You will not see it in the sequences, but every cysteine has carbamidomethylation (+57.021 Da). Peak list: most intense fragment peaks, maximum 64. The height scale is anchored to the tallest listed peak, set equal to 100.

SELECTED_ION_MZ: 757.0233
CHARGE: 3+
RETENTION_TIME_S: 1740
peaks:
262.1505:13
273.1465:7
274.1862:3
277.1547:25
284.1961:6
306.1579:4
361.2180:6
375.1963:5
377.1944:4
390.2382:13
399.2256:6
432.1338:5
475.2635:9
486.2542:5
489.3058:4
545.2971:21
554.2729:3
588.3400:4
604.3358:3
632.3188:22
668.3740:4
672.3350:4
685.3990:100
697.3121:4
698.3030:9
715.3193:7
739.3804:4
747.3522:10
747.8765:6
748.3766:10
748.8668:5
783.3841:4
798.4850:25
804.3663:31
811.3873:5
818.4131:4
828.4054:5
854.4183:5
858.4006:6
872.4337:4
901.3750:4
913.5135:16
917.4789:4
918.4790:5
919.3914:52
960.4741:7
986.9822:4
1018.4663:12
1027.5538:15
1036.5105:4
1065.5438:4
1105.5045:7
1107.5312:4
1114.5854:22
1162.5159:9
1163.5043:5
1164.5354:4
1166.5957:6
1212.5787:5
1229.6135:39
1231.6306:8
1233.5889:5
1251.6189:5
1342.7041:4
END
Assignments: y2 = 306.16, y3 = 377.19, y5 = 545.30, y5^2 = 273.15, y6 = 632.32, y7 = 747.35, y8 = 804.37, y9 = 919.39, y10 = 1018.47, y11 = 1105.50, y12 = 1162.52, b2 = 277.15, b3 = 390.24, b4 = 489.31, b5 = 604.34, b9 = 960.47, b10 = 1107.53, b12 = 1251.62, y9-H2O = 901.38, b12-H2O = 1233.59
Match: YLLVDGQGNFGSVDGDSPAAMR (confidence 0.99)
Chemical formula: C97H149N27O34S; Calculated mass: 2268.0481 Da; Mass error: -0.0 ppm; Bonds covered: 15 of 21; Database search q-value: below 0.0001; Protein's organism: Myxococcus xanthus; Measured neutral mass: 2268.048 Da; Order not fixed by the main ion series: Y1-L2, G6-N9, P18-A19, M21-R22

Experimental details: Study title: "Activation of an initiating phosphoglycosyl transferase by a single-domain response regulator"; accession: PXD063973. The sample material stems from Myxococcus xanthus DK 1622. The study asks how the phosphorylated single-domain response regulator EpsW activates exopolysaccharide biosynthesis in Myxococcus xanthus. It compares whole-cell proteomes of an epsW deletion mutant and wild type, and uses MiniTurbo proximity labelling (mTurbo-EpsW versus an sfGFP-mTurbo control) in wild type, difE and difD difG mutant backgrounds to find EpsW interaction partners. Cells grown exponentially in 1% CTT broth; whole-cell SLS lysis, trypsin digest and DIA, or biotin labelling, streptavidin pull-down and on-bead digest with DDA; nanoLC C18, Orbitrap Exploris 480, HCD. Experimental condition: strain: DK1622 background; material: cells. The proteins underwent trypsin digestion. Acquisition details: instrument Orbitrap Exploris 480, fragmentation HCD.